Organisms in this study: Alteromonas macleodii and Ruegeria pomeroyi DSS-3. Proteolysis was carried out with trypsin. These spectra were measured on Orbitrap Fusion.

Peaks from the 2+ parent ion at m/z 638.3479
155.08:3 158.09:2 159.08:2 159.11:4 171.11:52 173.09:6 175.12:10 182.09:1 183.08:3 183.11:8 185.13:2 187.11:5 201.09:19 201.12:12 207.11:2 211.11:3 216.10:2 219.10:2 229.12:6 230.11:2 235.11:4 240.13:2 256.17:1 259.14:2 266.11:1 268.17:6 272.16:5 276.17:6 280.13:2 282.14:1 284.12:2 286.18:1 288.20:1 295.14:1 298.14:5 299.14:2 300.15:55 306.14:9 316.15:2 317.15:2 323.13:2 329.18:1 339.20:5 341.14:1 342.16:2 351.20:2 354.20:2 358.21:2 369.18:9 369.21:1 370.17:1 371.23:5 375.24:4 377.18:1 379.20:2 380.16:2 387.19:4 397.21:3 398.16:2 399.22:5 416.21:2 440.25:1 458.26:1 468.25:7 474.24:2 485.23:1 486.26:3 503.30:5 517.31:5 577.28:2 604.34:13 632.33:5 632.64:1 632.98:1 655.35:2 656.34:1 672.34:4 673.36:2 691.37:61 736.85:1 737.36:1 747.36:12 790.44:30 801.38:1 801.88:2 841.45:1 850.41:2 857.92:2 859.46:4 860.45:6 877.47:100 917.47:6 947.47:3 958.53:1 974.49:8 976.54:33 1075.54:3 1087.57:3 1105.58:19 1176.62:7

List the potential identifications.
VAEVSVSTQVTR (very high)

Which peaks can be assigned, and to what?
y1-NH3: 158.09
internal VS-CO: 159.11
b2: 171.11
y1: 175.12
internal VT-H2O: 183.11
internal VS: 187.11
internal VT: 201.12
internal EV-H2O: 211.11
internal EV: 229.12
internal TQ: 230.11
y2-NH3: 259.14
internal VSV-H2O: 268.17
a3: 272.16
y2: 276.17
b3-H2O: 282.14
internal VSV: 286.18
internal EVS-H2O: 298.14
internal STQ-H2O: 299.14
b3: 300.15
internal EVS: 316.15
internal STQ: 317.15
internal TQV: 329.18
y3-NH3: 358.21
a4: 371.23
y3: 375.24
internal AEVS: 387.19
b4: 399.22
internal VSTQ: 416.21
a5: 458.26
b5-H2O: 468.25
b5: 486.26
y4: 503.30
y5: 604.34
y6-H2O: 673.36
y6: 691.37
y7: 790.44
y8-H2O: 859.46
y8-NH3: 860.45
y8: 877.47
y9-H2O: 958.53
y9: 976.54
y10-H2O: 1087.57
y10: 1105.58
y11: 1176.62
Probable co-eluting peptide: EATGGLDDTQLR [z=2] - b2 201.09, y2 288.20, y4 517.31, y5 632.33, y6 747.36, y8 917.47, y9 974.49, y10 1075.54